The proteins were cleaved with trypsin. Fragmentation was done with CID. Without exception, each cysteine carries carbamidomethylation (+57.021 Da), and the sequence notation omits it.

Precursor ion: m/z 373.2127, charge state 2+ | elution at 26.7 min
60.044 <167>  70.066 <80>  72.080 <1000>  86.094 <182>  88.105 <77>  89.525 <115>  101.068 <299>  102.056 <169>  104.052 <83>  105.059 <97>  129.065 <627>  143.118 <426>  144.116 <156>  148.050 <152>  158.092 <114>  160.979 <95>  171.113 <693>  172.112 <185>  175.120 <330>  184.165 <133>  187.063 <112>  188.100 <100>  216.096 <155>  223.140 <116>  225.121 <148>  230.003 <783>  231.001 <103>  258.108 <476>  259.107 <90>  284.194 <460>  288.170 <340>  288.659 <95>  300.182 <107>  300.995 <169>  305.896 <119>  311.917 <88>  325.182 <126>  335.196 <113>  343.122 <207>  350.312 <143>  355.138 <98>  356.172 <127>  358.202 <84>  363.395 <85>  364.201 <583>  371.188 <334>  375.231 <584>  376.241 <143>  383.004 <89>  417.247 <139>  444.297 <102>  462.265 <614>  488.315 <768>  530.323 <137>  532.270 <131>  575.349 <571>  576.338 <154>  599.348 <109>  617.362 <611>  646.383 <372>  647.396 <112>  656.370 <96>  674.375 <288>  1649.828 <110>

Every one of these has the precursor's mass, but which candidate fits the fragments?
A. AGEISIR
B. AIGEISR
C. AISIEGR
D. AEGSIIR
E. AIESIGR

A, that is, AGEISIR. b and y ions matched in the spectrum: 8 for A, 4 for B, 2 for C, 4 for D and 2 for E.

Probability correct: 99%
Interpreted peaks:
ion	m/z
Imm-S	60.044
Imm-L/I	86.094
b2	129.065
y1-NH3	158.092
y1	175.120
b3	258.108
y5-H2O 2+	300.182
y3-NH3	358.202
p-H2O 2+	364.201
b4	371.188
y3	375.231
y4	488.315
y5-H2O	599.348
y5	617.362
y6-H2O	656.370
y6	674.375